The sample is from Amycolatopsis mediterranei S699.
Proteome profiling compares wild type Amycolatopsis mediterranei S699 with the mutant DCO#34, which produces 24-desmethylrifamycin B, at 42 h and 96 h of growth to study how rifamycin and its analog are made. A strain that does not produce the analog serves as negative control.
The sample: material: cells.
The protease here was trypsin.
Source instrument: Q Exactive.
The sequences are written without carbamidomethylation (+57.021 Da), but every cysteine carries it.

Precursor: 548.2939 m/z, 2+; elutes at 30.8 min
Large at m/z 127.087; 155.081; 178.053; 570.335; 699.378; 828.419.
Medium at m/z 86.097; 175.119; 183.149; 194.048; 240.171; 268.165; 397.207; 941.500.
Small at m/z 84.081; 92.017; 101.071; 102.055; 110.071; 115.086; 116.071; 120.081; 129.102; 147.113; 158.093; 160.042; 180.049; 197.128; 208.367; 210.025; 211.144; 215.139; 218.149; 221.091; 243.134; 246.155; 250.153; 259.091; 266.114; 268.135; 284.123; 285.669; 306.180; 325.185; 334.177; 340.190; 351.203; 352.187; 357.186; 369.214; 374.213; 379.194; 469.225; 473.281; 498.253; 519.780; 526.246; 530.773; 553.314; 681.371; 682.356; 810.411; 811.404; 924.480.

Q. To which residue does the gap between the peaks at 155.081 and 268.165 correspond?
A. The gap is 113.084, which matches leucine or isoleucine (L/I), residue mass 113.084.

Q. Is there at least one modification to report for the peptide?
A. None to report.

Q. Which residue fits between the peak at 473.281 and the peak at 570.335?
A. Spacing 97.054 -> proline (P), residue mass 97.053.

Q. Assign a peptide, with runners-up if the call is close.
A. GPLEEPVQAR
Est. probability: 0.99

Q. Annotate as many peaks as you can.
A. [(175.119, "y1+"), (246.155, "y2+"), (374.213, "y3+"), (473.281, "y4+"), (570.335, "y5+"), (285.669, "y5++"), (699.378, "y6+"), (828.419, "y7+"), (941.500, "y8+"), (519.780, "y9++"), (155.081, "b2+"), (268.165, "b3+"), (397.207, "b4+"), (526.246, "b5+"), (158.093, "y1-NH3+"), (357.186, "y3-NH3+"), (681.371, "y6-H2O+"), (682.356, "y6-NH3+"), (810.411, "y7-H2O+"), (924.480, "y8-NH3+"), (250.153, "b3-H2O+"), (379.194, "b4-H2O+"), (127.087, "a2+"), (240.171, "a3+"), (369.214, "a4+"), (498.253, "a5+"), (183.149, "int PL-CO"), (197.128, "int PV"), (211.144, "int PL"), (215.139, "int LE-CO"), (243.134, "int LE"), (259.091, "int EE"), (325.185, "int PVQ"), (469.225, "int PLEE"), (86.097, "L/I immonium"), (101.071, "Q immonium"), (102.055, "E immonium")]

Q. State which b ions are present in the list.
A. b2, b3, b4 and b5.